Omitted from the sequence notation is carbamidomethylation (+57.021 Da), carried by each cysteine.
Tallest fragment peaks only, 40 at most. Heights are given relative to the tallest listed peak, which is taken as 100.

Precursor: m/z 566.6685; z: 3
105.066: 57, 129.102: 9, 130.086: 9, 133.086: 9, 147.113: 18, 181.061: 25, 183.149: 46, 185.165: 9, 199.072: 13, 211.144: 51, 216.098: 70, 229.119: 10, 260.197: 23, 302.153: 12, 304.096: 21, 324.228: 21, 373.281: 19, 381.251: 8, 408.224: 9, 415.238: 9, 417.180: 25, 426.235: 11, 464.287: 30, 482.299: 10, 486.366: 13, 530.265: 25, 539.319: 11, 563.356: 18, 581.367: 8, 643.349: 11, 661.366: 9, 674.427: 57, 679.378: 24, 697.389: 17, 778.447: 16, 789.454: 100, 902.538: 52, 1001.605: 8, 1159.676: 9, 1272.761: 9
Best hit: SQPLLGTVIDGMLLLK
Reliability: 99%
Chemical formula: C77H136N18O22S; Calculated mass: 1696.9797 Da; Explained intensity: 79%; Bonds covered: 11 of 15; Source protein: Liver carboxylesterase 1 (CES1, P23141); Position in protein: 315-330; Observed mass: 1696.984 Da
Annotation:
y(1)-H2O	129.102
y(1)-NH3	130.086
y(1)	147.113
PL-CO internal	183.149
b(2)-NH3	199.072
PL internal	211.144
b(2)	216.098
ID internal	229.119
y(2)	260.197
GML internal	302.153
DGM internal	304.096
PLL internal	324.228
y(3)	373.281
PLLG internal	381.251
b(4)-H2O	408.224
GMLL internal	415.238
IDGM internal	417.180
b(4)	426.235
PLLGT internal	482.299
y(4)	486.366
b(5)	539.319
PLLGTV internal	581.367
y(6)	674.427
b(7)-H2O	679.378
b(7)	697.389
b(8)-H2O	778.447
y(7)	789.454
y(8)	902.538
y(9)	1001.605
y(11)	1159.676
y(12)	1272.761

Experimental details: Organism: Homo sapiens. Experimental condition: method: Q Exactive, LC-MS/MS. Note that fragmentation was by HCD.